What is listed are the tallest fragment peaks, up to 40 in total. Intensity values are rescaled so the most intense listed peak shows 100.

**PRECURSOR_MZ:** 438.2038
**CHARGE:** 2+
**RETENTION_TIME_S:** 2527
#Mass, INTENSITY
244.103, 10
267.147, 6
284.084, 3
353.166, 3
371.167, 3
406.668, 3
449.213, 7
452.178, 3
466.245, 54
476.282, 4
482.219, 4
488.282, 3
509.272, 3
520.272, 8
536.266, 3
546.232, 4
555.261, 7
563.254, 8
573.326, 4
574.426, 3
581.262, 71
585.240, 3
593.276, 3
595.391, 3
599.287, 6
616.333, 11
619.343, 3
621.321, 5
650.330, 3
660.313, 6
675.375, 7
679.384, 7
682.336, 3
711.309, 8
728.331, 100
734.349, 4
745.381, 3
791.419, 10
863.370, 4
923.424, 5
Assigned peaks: 581.26 y5+ | 728.33 y6+ +F | 563.25 y5-H2O+ | 711.31 y6-NH3+ | 267.15 a2+
Best hit: FFSM[+15.9949]AEK
Confidence in the match: 0.65
Lower-ranked matches: none close
Neutral mass: 874.393 Da

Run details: Taxonomy: Homo sapiens. Sample conditions: material: esophageal biopsy. Cleavage enzyme: trypsin. The data come from timsTOF Pro 2.